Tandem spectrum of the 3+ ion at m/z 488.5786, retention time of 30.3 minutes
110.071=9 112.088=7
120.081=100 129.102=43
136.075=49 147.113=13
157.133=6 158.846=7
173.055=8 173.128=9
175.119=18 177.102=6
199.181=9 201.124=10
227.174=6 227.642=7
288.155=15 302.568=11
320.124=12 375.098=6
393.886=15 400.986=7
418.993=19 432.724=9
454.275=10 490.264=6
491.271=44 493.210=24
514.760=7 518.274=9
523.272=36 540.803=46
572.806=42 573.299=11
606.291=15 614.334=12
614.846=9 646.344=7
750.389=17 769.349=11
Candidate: DGFVSFRHPM(ox)VR (90%)
Backbone bonds with an ion: 5 of 11; From protein: Nephrocystin 3-like N-terminal domain-containing protein (ASPBRDRAFT_162737, A0A1L9U5M6); Location: 597-608; Species: Aspergillus brasiliensis; Order taken from the database: D1-G2, S5-H8, P9-V11
Matched peaks: 120.08 immonium F | 540.80 y9-CH4SO 2+ | 491.27 y8-CH4SO 2+ | 572.81 y9 2+ | 523.27 y8 2+ | 175.12 y1 | 320.12 b3 | 454.28 y4-CH4SO | 110.07 immonium H | 518.27 y4 | 173.06 b2 | 514.76 y8-NH3 2+ | 646.34 y10 2+ | 112.09 immonium R-NH3

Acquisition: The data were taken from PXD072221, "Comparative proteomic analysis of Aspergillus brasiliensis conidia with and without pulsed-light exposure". Source species: Aspergillus brasiliensis CBS 101740. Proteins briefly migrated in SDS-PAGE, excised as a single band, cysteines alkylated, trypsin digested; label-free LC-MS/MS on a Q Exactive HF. Sample conditions: strain: CBS 101740; material: conidia; treatment: pulsed light; dose: 1.24 J/cm2. Digest: trypsin. Data acquired on Q Exactive HF.